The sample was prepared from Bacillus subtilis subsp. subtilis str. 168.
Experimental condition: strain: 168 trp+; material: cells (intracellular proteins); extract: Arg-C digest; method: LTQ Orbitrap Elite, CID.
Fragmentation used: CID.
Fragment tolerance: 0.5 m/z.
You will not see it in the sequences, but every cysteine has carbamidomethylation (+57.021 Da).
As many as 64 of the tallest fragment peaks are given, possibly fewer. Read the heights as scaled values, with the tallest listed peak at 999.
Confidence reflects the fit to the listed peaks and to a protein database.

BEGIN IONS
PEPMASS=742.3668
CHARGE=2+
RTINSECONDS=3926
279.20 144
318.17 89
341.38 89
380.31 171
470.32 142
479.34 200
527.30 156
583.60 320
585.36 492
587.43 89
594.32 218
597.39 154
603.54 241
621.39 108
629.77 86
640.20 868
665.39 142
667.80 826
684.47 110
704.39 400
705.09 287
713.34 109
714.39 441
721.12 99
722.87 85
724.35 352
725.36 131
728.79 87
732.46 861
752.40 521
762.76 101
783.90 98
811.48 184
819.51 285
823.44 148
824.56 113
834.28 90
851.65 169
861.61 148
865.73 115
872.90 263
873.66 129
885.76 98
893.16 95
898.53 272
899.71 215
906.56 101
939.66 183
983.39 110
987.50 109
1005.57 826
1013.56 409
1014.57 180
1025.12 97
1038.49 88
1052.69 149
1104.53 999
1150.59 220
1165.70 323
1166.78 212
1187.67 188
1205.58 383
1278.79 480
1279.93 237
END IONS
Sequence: FGEPSDVSSVVTFL
Probability correct: 99%
Monoisotopic mass: 1482.7242 Da
Mass error: -3.5 ppm
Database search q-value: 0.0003
Peak identities:
279.20  y2
380.31  y3
479.34  y4
665.39  y6
752.40  y7
851.65  y8
1150.59  y11
732.46  b7
819.51  b8
906.56  b9
1005.57  b10
1104.53  b11
1205.58  b12
714.39  b7-H2O
987.50  b10-H2O
1187.67  b12-H2O